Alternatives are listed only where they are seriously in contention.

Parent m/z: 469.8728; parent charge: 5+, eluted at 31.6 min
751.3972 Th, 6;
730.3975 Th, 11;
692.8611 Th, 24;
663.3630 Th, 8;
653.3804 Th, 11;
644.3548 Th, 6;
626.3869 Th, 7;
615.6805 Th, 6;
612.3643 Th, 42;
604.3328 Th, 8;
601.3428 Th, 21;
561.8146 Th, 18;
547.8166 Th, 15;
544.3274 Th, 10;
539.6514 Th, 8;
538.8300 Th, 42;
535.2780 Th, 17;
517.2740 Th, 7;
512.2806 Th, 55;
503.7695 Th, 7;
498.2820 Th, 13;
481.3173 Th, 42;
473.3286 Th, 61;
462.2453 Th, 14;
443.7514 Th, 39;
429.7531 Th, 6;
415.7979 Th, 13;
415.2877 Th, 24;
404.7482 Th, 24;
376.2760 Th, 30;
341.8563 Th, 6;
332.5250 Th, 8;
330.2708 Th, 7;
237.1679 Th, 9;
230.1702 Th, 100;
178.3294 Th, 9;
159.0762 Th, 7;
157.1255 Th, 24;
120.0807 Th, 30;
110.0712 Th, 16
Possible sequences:
1. K(+229.16)GEADRHVFDMK(+229.16)PK(+229.16), high
Modified residues: a TMT 6/10/11-plex tag on K1, a TMT 6/10/11-plex tag on K12 and a TMT 6/10/11-plex tag on K14 | Elemental formula: C96[13C]12H176N25[15N]3O27S | Calculated monoisotopic mass: 2344.3294 Da | Matched intensity: 81% | Cleavages seen: 12 of 13 | Protein match: GTP-binding protein 4 (GTPBP4, Q9BZE4) | Protein positions: 606-619 | Protein's organism: Homo sapiens | Neutral mass: 2344.328 Da | Order not shown by the fragments: A4-D5
Fragment annotation: whole tag 230.1702; y2 473.3286; b7^2 512.2806; y4^2 481.3173; y6^2 612.3643; y5^2 538.8300; b6^2 443.7514; y1 376.2760; imm. F 120.0807; b10^2 692.8611; b2 415.2877; y11^3 601.3428; b8^2 561.8146; imm. H 110.0712; b10^3 462.2453; y3^2 415.7979; y7-17^2 653.3804; b5 730.3975; b3 544.3274; y2^2 237.1679; DMK(+229.16) internal 604.3328; y13^3 663.3630; a1 330.2708; b7-17^2 503.7695; y12^3 644.3548; FDMK(+229.16) internal 751.3972; b7^3 341.8563

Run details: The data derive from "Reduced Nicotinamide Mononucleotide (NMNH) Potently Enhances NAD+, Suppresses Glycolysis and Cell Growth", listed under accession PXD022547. Derived from Homo sapiens. Sample conditions: material: cultured cells. Proteolysis: trypsin. Acquisition: HCD on Orbitrap Fusion Lumos.